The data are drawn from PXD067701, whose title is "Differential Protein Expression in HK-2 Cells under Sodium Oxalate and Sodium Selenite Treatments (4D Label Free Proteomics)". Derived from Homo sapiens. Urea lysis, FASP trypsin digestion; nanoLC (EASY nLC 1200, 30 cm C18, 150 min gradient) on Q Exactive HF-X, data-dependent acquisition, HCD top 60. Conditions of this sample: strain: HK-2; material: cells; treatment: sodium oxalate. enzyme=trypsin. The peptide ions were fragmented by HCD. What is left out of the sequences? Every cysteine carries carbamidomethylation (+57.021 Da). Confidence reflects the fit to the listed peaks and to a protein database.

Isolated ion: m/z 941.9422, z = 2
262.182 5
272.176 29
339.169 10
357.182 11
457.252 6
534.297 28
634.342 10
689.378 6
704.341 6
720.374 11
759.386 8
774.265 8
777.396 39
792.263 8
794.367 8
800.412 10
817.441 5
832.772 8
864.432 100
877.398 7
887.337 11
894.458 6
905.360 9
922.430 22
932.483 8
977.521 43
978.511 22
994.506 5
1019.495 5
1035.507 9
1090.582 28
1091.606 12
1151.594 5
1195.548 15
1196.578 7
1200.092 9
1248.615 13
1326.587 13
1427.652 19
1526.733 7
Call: EVQVTMCIGACPSQFR - 90%
PTMs: only the fixed ones
Theoretical neutral mass: 1881.8536 Da
Matched intensity: 22%
From protein: Growth/differentiation factor 15 (GDF15, Q99988)
Residues: 234-249
Organism: Homo sapiens
Neutral mass: 1881.870 Da
Residues whose order the peaks leave open: V2-Q3, G9-A10, P12-R16
Marked peaks:
* 634.342 = y(5)
* 794.367 = y(6)
* 922.430 = y(8)
* 1035.507 = y(9)
* 1195.548 = y(10)
* 1326.587 = y(11)
* 1427.652 = y(12)
* 1526.733 = y(13)
* 877.398 = y(15)++
* 357.182 = b(3)
* 339.169 = b(3)-H2O